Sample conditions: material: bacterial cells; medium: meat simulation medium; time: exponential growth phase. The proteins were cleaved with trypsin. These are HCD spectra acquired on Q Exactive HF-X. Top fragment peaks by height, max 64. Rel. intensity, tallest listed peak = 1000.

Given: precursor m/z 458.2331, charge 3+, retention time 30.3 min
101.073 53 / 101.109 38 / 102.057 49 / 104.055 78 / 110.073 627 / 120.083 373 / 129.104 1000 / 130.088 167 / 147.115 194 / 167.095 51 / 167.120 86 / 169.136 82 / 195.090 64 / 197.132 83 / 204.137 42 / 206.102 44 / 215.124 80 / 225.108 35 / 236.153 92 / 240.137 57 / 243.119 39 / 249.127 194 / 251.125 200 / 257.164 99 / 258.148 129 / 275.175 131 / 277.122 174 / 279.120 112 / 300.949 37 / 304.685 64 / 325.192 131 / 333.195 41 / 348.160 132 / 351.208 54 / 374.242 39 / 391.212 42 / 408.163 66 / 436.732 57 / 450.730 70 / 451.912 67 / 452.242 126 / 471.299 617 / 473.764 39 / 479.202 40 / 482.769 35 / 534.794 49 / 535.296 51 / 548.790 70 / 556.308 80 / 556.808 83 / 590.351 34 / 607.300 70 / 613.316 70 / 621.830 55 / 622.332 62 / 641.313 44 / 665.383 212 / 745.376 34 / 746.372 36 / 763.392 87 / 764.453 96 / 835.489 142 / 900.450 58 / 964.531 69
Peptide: FEHAAHTVEFGK - fairly high
Modified residues: none
Precursor error: +14.8 ppm
Explained intensity: 42%
Order taken from the database: H3-E9
Fragment matches:
129.104,y1-H2O
110.073,imm(H)
120.083,imm(F)
249.127,a2
147.115,y1
277.122,b2
130.088,y1-NH3
613.316,y11²⁺
548.790,y10²⁺
351.208,y3
102.057,imm(E)
204.137,y2
333.195,y3-H2O
101.109,imm(K)
Looks chimeric with: KMFEAVGHPVQK (3+), giving y2 275.175, y3 374.242, y4 471.299, b5 607.300, y6 665.383, b7 763.392, y7 764.453, y8 835.489, b8 900.450, y9 964.531